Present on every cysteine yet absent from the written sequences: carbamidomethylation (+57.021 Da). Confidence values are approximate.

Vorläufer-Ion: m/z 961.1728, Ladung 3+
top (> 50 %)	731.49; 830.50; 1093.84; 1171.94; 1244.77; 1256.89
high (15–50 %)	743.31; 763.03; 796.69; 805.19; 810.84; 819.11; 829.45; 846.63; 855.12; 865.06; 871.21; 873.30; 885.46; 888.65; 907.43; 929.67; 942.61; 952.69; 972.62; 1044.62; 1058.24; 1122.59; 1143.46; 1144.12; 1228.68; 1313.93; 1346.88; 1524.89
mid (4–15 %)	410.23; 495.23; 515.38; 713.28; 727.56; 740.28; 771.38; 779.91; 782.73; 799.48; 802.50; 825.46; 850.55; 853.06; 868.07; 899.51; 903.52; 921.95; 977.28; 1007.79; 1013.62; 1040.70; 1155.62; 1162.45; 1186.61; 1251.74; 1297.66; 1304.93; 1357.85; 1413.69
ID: ALANGLGVATAGRDDAAIAEDVVSEVAAVR (99%)
Mods: none
Chemical formula: C121H205N37O44
Monoisotopic mass: 2880.4941 Da
Backbone bonds with an ion: 16 of 29
Order taken from the database: A1-A3, G5-L6, A11-A16, S24-E25, V26-R30
Matched peaks:
- y5+, 515.38
- b16++, 727.56
- y7+, 731.49
- b17++, 763.03
- y8+, 830.50
- b10-H2O+, 850.55
- b19++, 855.12
- y9+, 929.67
- b21++, 977.28
- y20++, 1007.79
- y10+, 1044.62
- y21++, 1058.24
- y22++, 1093.84
- y23++, 1143.46
- y24++, 1171.94
- y12+, 1244.77
- y26++, 1256.89
- b28++ or y27-H2O++, 1304.93
- y27++, 1313.93
- y13+, 1357.85
- b17+, 1524.89

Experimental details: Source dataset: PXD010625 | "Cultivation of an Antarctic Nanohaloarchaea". Sample details: run type: fraction series; organism: Candidatus Nanohaloarchaeum antarcticus with Halorubrum lacusprofundi (enrichment co-culture); material: cells (whole cell protein extract); extract: SDS-PAGE gel slice, in-gel trypsin digest; fraction: gel slice 52-95 kDa. Digest: trypsin. Run on Orbitrap Fusion Lumos. Low-resolution MS/MS; allow 0.5 m/z on fragment masses.